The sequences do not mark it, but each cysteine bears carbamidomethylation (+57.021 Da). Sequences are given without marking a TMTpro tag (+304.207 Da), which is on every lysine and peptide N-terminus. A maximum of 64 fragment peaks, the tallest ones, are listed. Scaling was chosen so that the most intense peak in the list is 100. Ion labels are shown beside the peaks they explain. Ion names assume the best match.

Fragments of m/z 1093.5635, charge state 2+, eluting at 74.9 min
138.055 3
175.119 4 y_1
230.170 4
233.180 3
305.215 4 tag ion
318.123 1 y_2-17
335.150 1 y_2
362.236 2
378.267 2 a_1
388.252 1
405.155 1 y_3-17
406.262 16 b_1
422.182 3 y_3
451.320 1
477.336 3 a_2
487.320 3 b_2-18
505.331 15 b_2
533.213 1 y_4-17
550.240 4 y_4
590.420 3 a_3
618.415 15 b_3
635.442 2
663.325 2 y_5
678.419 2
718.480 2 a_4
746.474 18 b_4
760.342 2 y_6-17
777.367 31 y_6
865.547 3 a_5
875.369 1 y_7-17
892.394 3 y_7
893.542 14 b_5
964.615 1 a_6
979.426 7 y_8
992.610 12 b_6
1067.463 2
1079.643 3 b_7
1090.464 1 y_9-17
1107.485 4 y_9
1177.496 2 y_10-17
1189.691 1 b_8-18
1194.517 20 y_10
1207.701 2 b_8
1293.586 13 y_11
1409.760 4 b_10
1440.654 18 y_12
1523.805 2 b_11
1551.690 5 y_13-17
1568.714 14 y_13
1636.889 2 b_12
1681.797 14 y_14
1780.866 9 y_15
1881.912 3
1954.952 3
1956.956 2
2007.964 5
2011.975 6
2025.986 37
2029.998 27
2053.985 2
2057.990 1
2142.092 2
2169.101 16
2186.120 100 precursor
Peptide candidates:
  TVLQFVSQSDNIQSCR | 99%
PTMs: only the fixed ones; Mass error: +0.1 ppm; Intensity explained: 76%; Bond coverage: 15 of 15; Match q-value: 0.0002; Source protein: RIKEN cDNA D430041D05 gene like (G2, A0A8I6GJS5); Position in protein: 1242-1257; Precursor neutral mass: 2185.112 Da; Order taken from the database: none

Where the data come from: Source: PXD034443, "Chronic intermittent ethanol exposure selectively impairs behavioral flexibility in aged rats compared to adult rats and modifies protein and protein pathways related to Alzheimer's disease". Source species: Rattus norvegicus. Peptides were generated by digestion with trypsin. Instrument for these spectra: Q Exactive HF.